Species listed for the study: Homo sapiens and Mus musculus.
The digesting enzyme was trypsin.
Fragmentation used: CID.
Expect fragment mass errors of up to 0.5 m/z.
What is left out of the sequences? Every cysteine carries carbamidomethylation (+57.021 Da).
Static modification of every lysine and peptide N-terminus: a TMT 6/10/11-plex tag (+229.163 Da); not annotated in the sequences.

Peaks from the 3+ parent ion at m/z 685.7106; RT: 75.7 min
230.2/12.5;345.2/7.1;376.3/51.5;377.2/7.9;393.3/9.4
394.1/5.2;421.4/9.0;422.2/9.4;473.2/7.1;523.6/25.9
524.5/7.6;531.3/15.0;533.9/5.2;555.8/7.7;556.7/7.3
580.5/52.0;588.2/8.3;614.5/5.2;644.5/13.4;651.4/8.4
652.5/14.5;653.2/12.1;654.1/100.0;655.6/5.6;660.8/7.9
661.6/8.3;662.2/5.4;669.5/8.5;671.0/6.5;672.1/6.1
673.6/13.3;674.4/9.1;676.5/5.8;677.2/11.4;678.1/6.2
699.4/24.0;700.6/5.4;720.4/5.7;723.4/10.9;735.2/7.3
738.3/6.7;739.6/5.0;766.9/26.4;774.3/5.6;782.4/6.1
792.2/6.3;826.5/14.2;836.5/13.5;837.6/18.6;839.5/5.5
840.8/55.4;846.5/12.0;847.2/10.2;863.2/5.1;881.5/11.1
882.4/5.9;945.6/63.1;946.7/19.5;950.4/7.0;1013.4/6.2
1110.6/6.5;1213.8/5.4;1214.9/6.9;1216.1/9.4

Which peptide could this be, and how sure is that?
NEILFVTQDGEGFK 99%

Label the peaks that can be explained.
945.6 b6, 840.8 b13^2, 580.5 y3, 376.3 y1, 766.9 b12^2, 699.4 b4, 946.7 b6 isotope, 846.5 b5, 881.5 y6, 588.2 b8^2, 377.2 y1 isotope, 555.8 y8^2, 473.2 b2, 1110.6 y8, 792.2 y12^2, 882.4 y6 isotope, 700.6 b4 isotope

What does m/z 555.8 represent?
m/z 555.8 is labelled y8^2, which refers to the last 8 residues (TQDGEGFK), charge 2+.

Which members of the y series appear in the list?
y1, y3, y6, y8 and y12.